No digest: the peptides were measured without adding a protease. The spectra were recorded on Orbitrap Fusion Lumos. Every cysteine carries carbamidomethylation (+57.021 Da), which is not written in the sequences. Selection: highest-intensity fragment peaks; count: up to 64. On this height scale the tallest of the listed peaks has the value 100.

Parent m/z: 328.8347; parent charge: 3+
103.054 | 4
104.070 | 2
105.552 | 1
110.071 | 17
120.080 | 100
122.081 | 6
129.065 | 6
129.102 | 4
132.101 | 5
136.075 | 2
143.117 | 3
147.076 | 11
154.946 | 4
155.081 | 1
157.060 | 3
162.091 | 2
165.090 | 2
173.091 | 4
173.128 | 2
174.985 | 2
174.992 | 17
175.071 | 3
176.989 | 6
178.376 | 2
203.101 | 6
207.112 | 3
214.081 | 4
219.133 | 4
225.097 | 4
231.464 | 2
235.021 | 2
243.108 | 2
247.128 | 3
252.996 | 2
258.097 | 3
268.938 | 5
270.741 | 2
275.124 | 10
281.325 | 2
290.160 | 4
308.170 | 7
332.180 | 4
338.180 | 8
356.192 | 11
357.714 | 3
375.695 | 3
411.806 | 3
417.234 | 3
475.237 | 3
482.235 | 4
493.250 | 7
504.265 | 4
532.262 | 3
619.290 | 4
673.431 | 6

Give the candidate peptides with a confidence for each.
  FSSGLHHSL (very strong, 99%)

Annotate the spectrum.
Imm-H 110.071
Imm-F 120.080
y1 132.101
int. SS-CO 147.076
int. SS-H2O 157.060
int. SS 175.071
a2 207.112
y2 219.133
int. HS 225.097
y4++ 247.128
int. HH 275.124
int. GLH 308.170
y6++ 332.180
y3-H2O 338.180
y3 356.192
y7++ 375.695
y4-H2O 475.237
y4 493.250

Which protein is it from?
Microtubule-associated serine/threonine-protein kinase 3 (MAST3, O60307, Homo sapiens), residues 1092 to 1100.

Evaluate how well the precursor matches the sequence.
Theoretical m/z = 328.8348, thus error = -0.2 ppm.

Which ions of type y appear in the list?
y1, y2, y3, y4, y6 and y7.

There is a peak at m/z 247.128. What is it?
m/z 247.128 = y4++; the last 4 residues (HHSL), charge 2+.